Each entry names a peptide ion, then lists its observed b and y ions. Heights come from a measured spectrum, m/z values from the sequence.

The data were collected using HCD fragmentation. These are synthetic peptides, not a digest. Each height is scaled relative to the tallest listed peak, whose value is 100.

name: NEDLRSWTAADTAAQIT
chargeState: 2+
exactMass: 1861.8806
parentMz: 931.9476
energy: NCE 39
mzs: [120.066, 233.150, 244.093, 472.204, 501.736, 537.254, 572.773, 628.305, 630.286, 680.810, 715.337, 1002.464, 1073.501, 1144.538, 1259.565, 1360.613, 1431.650, 1502.687]
intensities: [27, 21, 50, 8, 18, 15, 8, 39, 10, 14, 19, 48, 69, 55, 100, 14, 16, 15]
ann: ["y1", "y2", "b2", "b4", "b8²⁺", "b9²⁺", "b10²⁺", "b5", "b11²⁺", "b12²⁺", "b6", "b8", "b9", "b10", "b11", "b12", "b13", "b14"]

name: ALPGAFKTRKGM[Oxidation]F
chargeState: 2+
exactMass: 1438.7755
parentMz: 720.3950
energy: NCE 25
mzs: [185.128, 410.240, 515.779, 557.308, 628.334, 637.856, 684.876, 755.387, 883.482, 1030.550, 1158.609, 1255.662]
intensities: [2, 2, 1, 1, 100, 2, 3, 2, 2, 2, 2, 3]
ann: ["b2", "b5", "y8²⁺", "b6", "y11²⁺", "b12²⁺", "y12²⁺", "y6", "y7", "y8", "y10", "y11"]

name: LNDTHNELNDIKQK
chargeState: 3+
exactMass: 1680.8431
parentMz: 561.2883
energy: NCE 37
mzs: [147.113, 228.134, 258.679, 275.171, 343.161, 403.266, 516.350, 619.828, 631.377, 670.352, 695.311, 727.865, 745.420, 784.887, 824.353, 858.504, 937.437, 987.547, 1101.590, 1166.507]
intensities: [99, 31, 10, 77, 56, 100, 71, 49, 48, 27, 12, 11, 75, 43, 95, 33, 25, 21, 54, 22]
ann: ["y1", "b2", "y4²⁺", "y2", "b3", "y3", "y4", "y10²⁺", "y5", "y11²⁺", "b6", "y12²⁺", "y6", "y13²⁺", "b7", "y7", "b8", "y8", "y9", "b10"]

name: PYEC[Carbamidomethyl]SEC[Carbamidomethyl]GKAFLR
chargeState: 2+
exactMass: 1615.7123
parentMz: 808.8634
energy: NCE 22
mzs: [175.119, 261.123, 288.203, 390.166, 435.271, 506.309, 550.197, 614.284, 637.229, 678.805, 691.425, 760.337, 766.271, 851.456, 926.302, 980.498, 983.323, 1067.530, 1111.418, 1182.455, 1227.561, 1356.604, 1442.608, 1519.667]
intensities: [19, 28, 11, 37, 14, 28, 18, 28, 6, 100, 15, 61, 13, 27, 9, 18, 7, 32, 17, 12, 40, 30, 20, 6]
ann: ["y1", "b2", "y2", "b3", "y3", "y4", "b4", "y10²⁺", "b5", "y11²⁺", "y6", "y12²⁺", "b6", "y7", "b7", "y8", "b8", "y9", "b9", "b10", "y10", "y11", "b12", "y12"]

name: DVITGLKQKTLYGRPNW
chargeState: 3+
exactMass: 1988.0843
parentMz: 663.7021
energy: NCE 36
mzs: [205.097, 215.103, 328.187, 416.193, 429.234, 629.315, 695.883, 780.936, 792.379, 831.460, 888.002, 905.463, 1006.510, 1134.605, 1262.664]
intensities: [21, 100, 16, 17, 10, 55, 27, 41, 99, 90, 50, 63, 62, 39, 24]
ann: ["y1", "b2", "b3", "y3", "b4", "y5", "y11²⁺", "y13²⁺", "y6", "y14²⁺", "y15²⁺", "y7", "y8", "y9", "y10"]

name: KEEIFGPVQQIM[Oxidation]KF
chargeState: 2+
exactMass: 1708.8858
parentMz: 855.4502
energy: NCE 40
mzs: [166.086, 258.145, 294.181, 387.187, 401.211, 441.217, 455.247, 500.271, 554.301, 647.340, 682.359, 704.361, 801.414, 810.418, 900.483, 1028.541, 1063.560, 1156.600]
intensities: [10, 49, 100, 72, 39, 37, 13, 33, 19, 27, 4, 62, 7, 5, 35, 20, 6, 14]
ann: ["y1", "b2", "y2", "b3", "b7²⁺", "y3", "y7²⁺", "b4", "y4", "b5", "y5", "b6", "b7", "y6", "b8", "b9", "y9", "b10"]

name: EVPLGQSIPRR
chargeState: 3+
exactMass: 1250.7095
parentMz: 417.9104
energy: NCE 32
mzs: [175.119, 229.118, 378.727, 407.238, 428.273, 463.780, 512.307, 628.389, 813.469, 926.553]
intensities: [34, 5, 3, 67, 8, 77, 100, 4, 8, 3]
ann: ["y1", "b2", "y6²⁺", "y7²⁺", "y3", "y8²⁺", "y9²⁺", "y5", "y7", "y8"]

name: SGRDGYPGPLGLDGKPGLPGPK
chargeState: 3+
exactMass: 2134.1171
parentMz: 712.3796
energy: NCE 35
mzs: [147.113, 244.166, 301.187, 367.167, 395.678, 398.240, 416.189, 444.204, 483.274, 500.746, 529.257, 568.327, 636.274, 665.398, 784.397, 790.348, 850.515, 946.487, 965.541, 1000.485, 1057.506, 1135.647, 1285.617]
intensities: [45, 44, 27, 8, 16, 92, 8, 19, 10, 10, 16, 23, 57, 100, 13, 95, 14, 14, 27, 24, 22, 17, 18]
ann: ["y1", "y2", "y3", "b7²⁺", "b8²⁺", "y4", "b4", "b9²⁺", "y10²⁺", "b10²⁺", "b11²⁺", "y12²⁺", "b6", "y7", "b16²⁺", "b8", "y9", "b20²⁺", "y10", "b10", "b11", "y12", "b13"]

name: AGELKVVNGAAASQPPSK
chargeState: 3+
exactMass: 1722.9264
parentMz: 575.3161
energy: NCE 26
mzs: [129.066, 147.113, 258.108, 278.658, 322.174, 331.198, 357.693, 371.193, 393.211, 406.237, 428.250, 428.730, 434.748, 470.267, 499.287, 505.785, 541.304, 556.309, 584.820, 598.356, 643.341, 677.378, 697.424, 714.378, 733.920, 785.415, 798.441, 811.467, 826.952, 856.452, 868.489, 913.474, 939.526, 1010.563, 1027.517, 1081.600]
intensities: [6, 1, 10, 1, 4, 5, 6, 8, 11, 4, 85, 2, 39, 42, 5, 29, 6, 14, 4, 8, 95, 4, 12, 100, 8, 99, 5, 9, 6, 4, 43, 6, 34, 10, 2, 1]
ann: ["b2", "y1", "b3", "y5²⁺", "y6²⁺", "y3", "y7²⁺", "b4", "y8²⁺", "b8²⁺", "y4", "y9²⁺", "b9²⁺", "b10²⁺", "b5", "b11²⁺", "b12²⁺", "y5", "b13²⁺", "b6", "y6", "y14²⁺", "b7", "y7", "y15²⁺", "y8", "y16²⁺", "b8", "y17²⁺", "y9", "b9", "y10", "b10", "b11", "y11", "b12"]

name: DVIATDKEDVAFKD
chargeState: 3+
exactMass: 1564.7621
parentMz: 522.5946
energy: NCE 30
mzs: [134.045, 215.103, 262.140, 328.187, 409.208, 476.243, 480.245, 533.756, 579.314, 584.280, 619.799, 676.341, 694.341, 823.383, 872.436, 951.478, 987.463, 1066.505, 1167.553]
intensities: [22, 57, 40, 10, 13, 7, 16, 6, 6, 42, 73, 100, 7, 7, 5, 5, 4, 5, 6]
ann: ["y1", "b2", "y2", "b3", "y3", "y8²⁺", "y4", "y9²⁺", "y5", "y10²⁺", "y11²⁺", "y12²⁺", "y6", "y7", "b8", "y8", "b9", "y9", "y10"]

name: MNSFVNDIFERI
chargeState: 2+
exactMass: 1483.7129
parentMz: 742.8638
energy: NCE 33
mzs: [132.102, 246.091, 288.203, 333.123, 417.246, 480.191, 564.314, 579.260, 677.398, 792.425, 906.468, 1005.536, 1152.605, 1239.637, 1353.680]
intensities: [1, 45, 15, 28, 9, 4, 37, 2, 38, 23, 100, 78, 33, 55, 12]
ann: ["y1", "b2", "y2", "b3", "y3", "b4", "y4", "b5", "y5", "y6", "y7", "y8", "y9", "y10", "y11"]

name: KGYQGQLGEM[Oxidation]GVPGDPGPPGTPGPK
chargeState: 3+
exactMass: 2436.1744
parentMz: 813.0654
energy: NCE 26
mzs: [147.113, 244.166, 301.187, 375.711, 398.240, 404.222, 452.748, 477.246, 481.241, 499.287, 510.261, 534.267, 554.758, 556.309, 583.269, 587.299, 632.803, 636.833, 653.362, 662.326, 750.414, 767.354, 775.410, 807.436, 832.431, 904.489, 961.474, 1019.516, 1076.537, 1108.509, 1165.531, 1173.590, 1264.599, 1533.700]
intensities: [1, 1, 1, 21, 12, 1, 39, 5, 1, 1, 5, 4, 3, 2, 7, 100, 10, 2, 9, 6, 16, 3, 7, 10, 2, 65, 4, 3, 4, 2, 6, 57, 33, 5]
ann: ["y1", "y2", "y3", "y8²⁺", "y4", "y9²⁺", "y10²⁺", "b4", "b9²⁺", "y5", "y11²⁺", "b5", "b10²⁺", "y6", "b11²⁺", "y13²⁺", "b12²⁺", "y14²⁺", "y7", "b6", "y8", "b15²⁺", "b7", "y9", "b8", "y10", "b9", "y11", "y12", "b10", "b11", "y13", "b12", "b15"]

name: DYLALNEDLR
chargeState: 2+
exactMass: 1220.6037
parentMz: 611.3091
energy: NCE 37
mzs: [175.119, 279.098, 288.203, 380.203, 392.182, 403.230, 463.219, 532.273, 646.315, 759.400, 830.437, 943.521]
intensities: [19, 77, 93, 1, 25, 10, 5, 7, 43, 61, 100, 35]
ann: ["y1", "b2", "y2", "y6²⁺", "b3", "y3", "b4", "y4", "y5", "y6", "y7", "y8"]